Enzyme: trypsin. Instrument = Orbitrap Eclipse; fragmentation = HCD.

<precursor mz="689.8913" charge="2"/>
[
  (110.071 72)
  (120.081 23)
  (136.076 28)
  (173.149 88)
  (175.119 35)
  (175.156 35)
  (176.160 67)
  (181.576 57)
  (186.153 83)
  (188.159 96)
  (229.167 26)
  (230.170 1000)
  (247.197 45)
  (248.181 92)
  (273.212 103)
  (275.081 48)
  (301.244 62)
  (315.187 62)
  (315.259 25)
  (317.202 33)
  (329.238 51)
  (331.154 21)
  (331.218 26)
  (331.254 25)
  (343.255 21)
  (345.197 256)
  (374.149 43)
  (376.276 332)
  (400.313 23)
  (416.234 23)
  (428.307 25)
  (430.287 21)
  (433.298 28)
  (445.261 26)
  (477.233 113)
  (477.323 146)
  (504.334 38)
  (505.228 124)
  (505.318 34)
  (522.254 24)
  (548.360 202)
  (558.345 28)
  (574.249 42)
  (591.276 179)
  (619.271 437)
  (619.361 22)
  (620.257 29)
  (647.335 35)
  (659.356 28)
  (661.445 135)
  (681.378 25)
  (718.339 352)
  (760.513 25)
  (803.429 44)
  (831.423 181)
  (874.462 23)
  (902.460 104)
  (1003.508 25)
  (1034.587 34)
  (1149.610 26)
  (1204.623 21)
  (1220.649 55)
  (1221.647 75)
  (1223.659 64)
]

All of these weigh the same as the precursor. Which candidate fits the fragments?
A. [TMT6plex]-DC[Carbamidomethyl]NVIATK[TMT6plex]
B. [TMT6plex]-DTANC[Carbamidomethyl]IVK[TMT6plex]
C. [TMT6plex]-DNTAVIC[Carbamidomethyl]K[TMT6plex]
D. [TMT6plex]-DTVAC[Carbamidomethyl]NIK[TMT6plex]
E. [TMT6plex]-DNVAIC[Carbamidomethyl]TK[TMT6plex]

[TMT6plex]-DC[Carbamidomethyl]NVIATK[TMT6plex], labeled A.

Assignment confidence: almost certain
Assigned peaks:
376.276 y1
477.323 y2
548.360 y3
661.445 y4
760.513 y5
1034.587 y7
345.197 b1
505.228 b2
619.271 b3
718.339 b4
831.423 b5
902.460 b6
1003.508 b7
317.202 a1
477.233 a2
591.276 a3
803.429 a5
874.462 a6
681.378 parent-NH3++
275.081 int(C[Carbamidomethyl]N)
374.149 int(C[Carbamidomethyl]NV)
230.170 tag ion